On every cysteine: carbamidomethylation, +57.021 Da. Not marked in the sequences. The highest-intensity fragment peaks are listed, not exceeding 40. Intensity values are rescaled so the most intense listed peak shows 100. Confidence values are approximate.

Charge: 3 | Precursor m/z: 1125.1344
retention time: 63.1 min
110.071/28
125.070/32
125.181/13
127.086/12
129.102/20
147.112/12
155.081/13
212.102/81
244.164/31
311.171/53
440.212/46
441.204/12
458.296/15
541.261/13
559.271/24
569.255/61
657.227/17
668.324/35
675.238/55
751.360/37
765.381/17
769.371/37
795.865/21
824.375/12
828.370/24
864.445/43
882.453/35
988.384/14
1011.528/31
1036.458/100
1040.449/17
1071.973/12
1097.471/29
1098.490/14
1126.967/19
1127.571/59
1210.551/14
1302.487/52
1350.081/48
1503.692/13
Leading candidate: GGGGDMAEPSEAGDAPPDDGPPGELGPDGPDGPEEK [90%]
Modifications: none
Formula: C138H205N37O60S
Precursor error: -1.0 ppm
Cleavages seen: 11 of 35
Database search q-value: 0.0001
Source protein: U1 small nuclear ribonucleoprotein 70 kDa (SNRNP70, P08621)
Taxon: Homo sapiens
Assignments: 147.112 (y1); 559.271 (y5); 828.370 (y8); 1040.449 (y10); 1097.471 (y11); 1210.551 (y12); 795.865 (y16^2); 824.375 (y17^2); 1036.458 (y21^2); 1071.973 (y22^2); 1350.081 (y28^2); 675.238 (b8); 1302.487 (b15); 129.102 (y1-H2O); 541.261 (y5-H2O); 657.227 (b8-H2O)

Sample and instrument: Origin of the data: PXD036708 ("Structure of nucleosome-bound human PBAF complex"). Species: Homo sapiens. Sample details: strain: Expi293F; material: purified recombinant PBAF complex bound to acetylated nucleosome; treatment: DSS cross-linking with ADP-BeF3. Cleavage enzyme: trypsin. Instrument used: Q Exactive. Fragmentation used: HCD.